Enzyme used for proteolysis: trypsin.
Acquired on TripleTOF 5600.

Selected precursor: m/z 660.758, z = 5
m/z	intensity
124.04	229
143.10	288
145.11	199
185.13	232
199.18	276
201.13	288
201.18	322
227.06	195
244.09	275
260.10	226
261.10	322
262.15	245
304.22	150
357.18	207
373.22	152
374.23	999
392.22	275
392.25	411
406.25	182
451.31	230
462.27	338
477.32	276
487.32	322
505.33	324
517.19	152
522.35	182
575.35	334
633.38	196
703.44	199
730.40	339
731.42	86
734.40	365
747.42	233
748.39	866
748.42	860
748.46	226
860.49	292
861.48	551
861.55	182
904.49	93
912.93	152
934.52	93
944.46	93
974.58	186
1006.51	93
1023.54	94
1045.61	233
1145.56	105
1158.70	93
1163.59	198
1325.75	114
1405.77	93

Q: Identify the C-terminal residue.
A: R = arginine.

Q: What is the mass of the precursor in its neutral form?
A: 3298.754 Da, which is the difference m/z − 1.00728 multiplied by 5.

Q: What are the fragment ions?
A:
  262.15 y2
  392.25 b1
  462.27 y4
  477.32 a2
  487.32 b2-H2O
  505.33 b2
  575.35 y5
  633.38 b3
  730.40 b4-H2O
  734.40 y10++
  748.42 b4
  861.48 b5
  974.58 b6
  1006.51 y15-NH3++
  1045.61 b7
  1158.70 b8
  1163.59 y18++

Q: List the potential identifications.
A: [iTRAQ8plex]-SLQDIIAILGM[Oxidation]DELSEEDK[iTRAQ8plex]LTVSR [very strong, 99%]